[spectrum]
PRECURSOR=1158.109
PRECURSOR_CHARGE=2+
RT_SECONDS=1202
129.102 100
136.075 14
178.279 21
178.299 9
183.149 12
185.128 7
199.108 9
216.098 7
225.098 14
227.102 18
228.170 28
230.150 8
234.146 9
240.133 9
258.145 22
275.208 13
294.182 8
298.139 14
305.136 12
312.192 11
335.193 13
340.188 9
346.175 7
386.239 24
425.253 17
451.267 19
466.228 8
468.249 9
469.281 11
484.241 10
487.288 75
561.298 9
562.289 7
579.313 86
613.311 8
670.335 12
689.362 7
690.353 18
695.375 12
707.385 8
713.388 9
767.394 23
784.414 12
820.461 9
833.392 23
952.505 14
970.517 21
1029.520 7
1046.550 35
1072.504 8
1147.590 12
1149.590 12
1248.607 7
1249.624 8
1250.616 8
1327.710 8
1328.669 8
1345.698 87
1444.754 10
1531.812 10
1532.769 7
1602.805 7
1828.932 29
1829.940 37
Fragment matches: y2 +SK = 234.146 | y3 +T = 335.193 | y5 +PF = 579.313 | y7 +LQ = 820.461 | y9 +PE = 1046.550 | y10 +T = 1147.590 | y12 +PT = 1345.698 | y13 +V = 1444.754 | y14 +S = 1531.812 | y17 +PEA = 1828.932 | b3 +SAV = 258.145 | b4 +K = 386.239 | b5 +T = 487.288 | b7 +PE = 713.388 | b8 +A = 784.414 | b10 +SV = 970.517 | y1-18 = 129.102 | y5-18 = 561.298 | y5-17 = 562.289 | y6-18 = 689.362 | y6-17 = 690.353 | y9-17 = 1029.520 | y12-18 = 1327.710 | y12-17 = 1328.669 | b3-18 = 240.133 | b5-18 = 469.281 | b7-18 = 695.375 | b8-17 = 767.394 | b10-18 = 952.505 | a3 = 230.150 | p-17^2+ = 1149.590 | int(TP) = 199.108 | int(PE) = 227.102 | int(VK) = 228.170 | int(PEA) = 298.139 | int(PEL) = 340.188 | int(PFT) = 346.175 | int(PEASV) = 484.241 | y17 M+1 = 1829.940
Suggested sequence: SAVKTPEASVPTTPELQPFTSK
Certainty: near certain
PTMs: none | Chemical formula: C103H167N25O35 | Monoisotopic mass: 2314.2056 Da | Cleavages seen: 13 of 21 | Residues whose order the peaks leave open: S1-V3, P6-E7, P11-T12, P14-E15, L16-Q17, P18-F19, S21-K22

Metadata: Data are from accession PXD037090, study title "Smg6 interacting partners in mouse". Material from Mus musculus was analysed. Conditions of this sample: material: chromatoid body from testis; genotype: control (Smg6 floxed, Ngn3-Cre negative); extract: DDX4 immunoprecipitation (chromatoid body isolation). Proteins were subjected to digestion with trypsin. Precursors were fragmented using HCD; instrument: LTQ Orbitrap Elite.